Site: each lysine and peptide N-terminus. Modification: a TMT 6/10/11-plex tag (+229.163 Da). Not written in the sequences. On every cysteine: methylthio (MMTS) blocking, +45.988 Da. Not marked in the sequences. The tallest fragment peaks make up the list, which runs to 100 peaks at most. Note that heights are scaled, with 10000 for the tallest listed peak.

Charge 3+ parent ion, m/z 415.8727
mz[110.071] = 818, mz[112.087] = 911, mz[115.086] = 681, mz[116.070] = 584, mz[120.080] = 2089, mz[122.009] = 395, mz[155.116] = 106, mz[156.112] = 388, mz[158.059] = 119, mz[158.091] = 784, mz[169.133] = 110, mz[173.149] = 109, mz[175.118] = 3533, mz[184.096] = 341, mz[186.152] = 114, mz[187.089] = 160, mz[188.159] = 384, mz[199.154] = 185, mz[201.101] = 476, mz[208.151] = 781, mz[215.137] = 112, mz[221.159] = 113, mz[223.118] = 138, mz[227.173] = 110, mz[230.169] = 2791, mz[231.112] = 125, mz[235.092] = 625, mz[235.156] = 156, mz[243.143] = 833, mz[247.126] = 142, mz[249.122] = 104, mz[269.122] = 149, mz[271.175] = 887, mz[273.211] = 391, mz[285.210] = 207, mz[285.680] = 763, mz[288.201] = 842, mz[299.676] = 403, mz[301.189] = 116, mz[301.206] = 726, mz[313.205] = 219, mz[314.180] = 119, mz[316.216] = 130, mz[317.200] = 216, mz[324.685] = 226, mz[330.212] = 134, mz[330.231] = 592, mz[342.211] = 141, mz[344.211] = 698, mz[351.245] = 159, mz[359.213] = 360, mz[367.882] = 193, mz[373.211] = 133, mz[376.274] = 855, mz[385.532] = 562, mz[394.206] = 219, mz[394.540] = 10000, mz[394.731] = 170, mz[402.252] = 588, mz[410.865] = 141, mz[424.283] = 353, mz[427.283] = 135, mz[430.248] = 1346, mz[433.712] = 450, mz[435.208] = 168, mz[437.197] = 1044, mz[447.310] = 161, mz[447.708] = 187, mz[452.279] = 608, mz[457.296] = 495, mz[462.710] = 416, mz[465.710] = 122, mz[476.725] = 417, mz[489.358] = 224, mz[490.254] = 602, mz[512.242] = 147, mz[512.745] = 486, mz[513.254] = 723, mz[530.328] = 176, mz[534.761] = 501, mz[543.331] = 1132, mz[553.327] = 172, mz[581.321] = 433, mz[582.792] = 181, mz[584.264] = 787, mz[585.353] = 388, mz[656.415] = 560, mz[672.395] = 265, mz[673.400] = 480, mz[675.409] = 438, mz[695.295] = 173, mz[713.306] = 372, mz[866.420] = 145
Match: M(ox)REFCIR
Match confidence: very strong, 99%
Molecular formula: C49[13C]4H89N14[15N]O13S3; Error: -5.5 ppm; Intensity explained: 46%; Backbone bonds with an ion: 6 of 6; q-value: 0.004; Stretches of unproven order: none
Assignments: [(175.118, "y1"), (288.201, "y2"), (437.197, "y3"), (584.264, "y4"), (713.306, "y5"), (435.208, "y6++"), (158.091, "y1-NH3"), (271.175, "y2-NH3"), (695.295, "y5-H2O"), (394.540, "p-CH4SO+++"), (112.087, "imm(R-NH3)"), (120.080, "imm(F)"), (230.169, "whole tag")]

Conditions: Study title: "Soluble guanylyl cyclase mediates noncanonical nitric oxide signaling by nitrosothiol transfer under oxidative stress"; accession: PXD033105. The study's record names Mus musculus and Rattus norvegicus. Protein cleavage by trypsin. Acquisition was done on Q Exactive HF.